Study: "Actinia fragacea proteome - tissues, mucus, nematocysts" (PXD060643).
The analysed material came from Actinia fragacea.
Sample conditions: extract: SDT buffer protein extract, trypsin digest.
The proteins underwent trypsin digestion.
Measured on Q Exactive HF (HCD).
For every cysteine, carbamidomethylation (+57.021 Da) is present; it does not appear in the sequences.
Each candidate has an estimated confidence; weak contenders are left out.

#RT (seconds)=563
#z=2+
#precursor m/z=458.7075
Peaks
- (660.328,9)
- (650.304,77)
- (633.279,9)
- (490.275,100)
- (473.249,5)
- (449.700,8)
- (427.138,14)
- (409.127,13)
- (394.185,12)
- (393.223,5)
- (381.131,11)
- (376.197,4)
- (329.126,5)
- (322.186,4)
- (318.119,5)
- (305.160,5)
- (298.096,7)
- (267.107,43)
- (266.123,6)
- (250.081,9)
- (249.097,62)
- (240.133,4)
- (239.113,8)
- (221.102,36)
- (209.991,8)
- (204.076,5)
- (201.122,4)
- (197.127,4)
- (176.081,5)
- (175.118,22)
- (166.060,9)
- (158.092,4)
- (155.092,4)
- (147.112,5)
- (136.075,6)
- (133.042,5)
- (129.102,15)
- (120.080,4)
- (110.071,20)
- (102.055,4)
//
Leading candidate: EHCPAFR (99%)
Elemental formula: C39H57N13O11S | Monoisotopic mass: 915.4021 Da | Mass error: -1.8 ppm | Share of listed intensity explained: 76% | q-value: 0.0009 | Observed mass: 915.400 Da
Assigned peaks: 490.275 -> y4, 650.304 -> y5, 249.097 -> b2-18, 267.107 -> b2, 175.118 -> y1, 110.071 -> imm. H, 427.138 -> b3, 409.127 -> b3-18, 394.185 -> y6(2+), 633.279 -> y5-17, 239.113 -> a2, 449.700 -> parent-18(2+), 298.096 -> internal-HC, 393.223 -> y3, 133.042 -> imm. C(cam), 329.126 -> internal-CPA, 473.249 -> y4-17, 305.160 -> y2-17, 102.055 -> a1, 158.092 -> y1-17, 322.186 -> y2, 120.080 -> imm. F, 376.197 -> y3-17